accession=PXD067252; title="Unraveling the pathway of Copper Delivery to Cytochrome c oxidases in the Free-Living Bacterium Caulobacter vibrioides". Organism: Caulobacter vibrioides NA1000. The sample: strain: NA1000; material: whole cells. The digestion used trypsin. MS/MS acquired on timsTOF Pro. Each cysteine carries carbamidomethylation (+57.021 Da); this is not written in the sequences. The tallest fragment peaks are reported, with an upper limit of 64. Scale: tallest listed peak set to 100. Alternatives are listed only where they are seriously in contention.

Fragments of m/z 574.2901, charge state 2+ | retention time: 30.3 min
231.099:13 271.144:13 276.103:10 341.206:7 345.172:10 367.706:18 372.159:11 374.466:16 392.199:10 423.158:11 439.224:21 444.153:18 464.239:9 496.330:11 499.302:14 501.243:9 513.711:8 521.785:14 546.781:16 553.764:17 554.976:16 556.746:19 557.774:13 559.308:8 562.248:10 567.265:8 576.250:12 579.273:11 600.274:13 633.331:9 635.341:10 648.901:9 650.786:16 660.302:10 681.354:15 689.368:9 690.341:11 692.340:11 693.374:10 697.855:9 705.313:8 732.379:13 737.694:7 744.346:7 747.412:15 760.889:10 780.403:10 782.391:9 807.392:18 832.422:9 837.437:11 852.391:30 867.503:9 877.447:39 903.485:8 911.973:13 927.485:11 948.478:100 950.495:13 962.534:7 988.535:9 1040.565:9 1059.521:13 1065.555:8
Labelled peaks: {"271.144": "b_3+", "439.224": "y_7++", "633.331": "y_5+", "780.403": "y_6+", "877.447": "y_7+", "948.478": "y_8+", "1059.521": "y_9-NH3+"}
Best hit: AQAPFESELR
Confidence: strong
Modifications: none; Mass error: -1.1 ppm; Intensity explained: 24%; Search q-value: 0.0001; Protein match: MarR family repressor protein (CCNA_03426, A0A0H3CD89); Location: 26-35; Organism: Caulobacter vibrioides; Measured neutral mass: 1146.566 Da